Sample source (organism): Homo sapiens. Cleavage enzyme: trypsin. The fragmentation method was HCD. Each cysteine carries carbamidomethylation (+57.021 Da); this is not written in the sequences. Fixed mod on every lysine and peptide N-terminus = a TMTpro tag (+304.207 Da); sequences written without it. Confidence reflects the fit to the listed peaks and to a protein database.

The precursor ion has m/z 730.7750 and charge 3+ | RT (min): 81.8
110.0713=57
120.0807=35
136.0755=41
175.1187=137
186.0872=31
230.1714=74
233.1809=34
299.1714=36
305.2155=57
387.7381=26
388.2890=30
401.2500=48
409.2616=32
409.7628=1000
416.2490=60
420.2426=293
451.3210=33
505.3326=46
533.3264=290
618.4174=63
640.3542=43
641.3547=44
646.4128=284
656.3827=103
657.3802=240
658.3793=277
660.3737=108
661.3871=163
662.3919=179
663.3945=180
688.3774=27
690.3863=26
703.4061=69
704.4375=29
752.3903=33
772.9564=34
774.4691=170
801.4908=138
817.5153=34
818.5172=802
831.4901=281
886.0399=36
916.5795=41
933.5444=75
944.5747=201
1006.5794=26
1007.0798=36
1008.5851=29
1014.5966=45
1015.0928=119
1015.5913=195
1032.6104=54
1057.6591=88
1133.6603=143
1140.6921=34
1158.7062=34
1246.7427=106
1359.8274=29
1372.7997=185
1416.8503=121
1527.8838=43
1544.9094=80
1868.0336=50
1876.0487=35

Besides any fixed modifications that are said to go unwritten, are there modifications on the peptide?
No modifications to list.

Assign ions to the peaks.
175.12 → y1 +R
818.52 → y4 +PNK
409.76 → y4(2+)
933.54 → y5 +D
1032.61 → y6 +V
1133.66 → y7 +T
1246.74 → y8 +L
1359.83 → y9 +L
1416.85 → y10 +G
1544.91 → y11 +Q
772.96 → y11(2+)
886.04 → y13(2+) +LI
420.24 → b1 +D
533.33 → b2 +L
646.41 → b3 +I
774.47 → b4 +Q
831.49 → b5 +G
944.57 → b6 +L
1057.66 → b7 +L
1158.71 → b8 +T
1372.80 → b10 +VD
704.44 → y3-NH3
801.49 → y4-NH3
401.25 → y4-NH3(2+)
1014.60 → y6-H2O
1015.59 → y6-NH3
1527.88 → y11-NH3
1140.69 → b8-H2O
505.33 → a2
618.42 → a3
916.58 → a6
186.09 → QG internal
299.17 → IQG internal
305.22 → cleaved tag

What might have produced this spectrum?
DLIQGLLTVDPNKR (confidence 99%)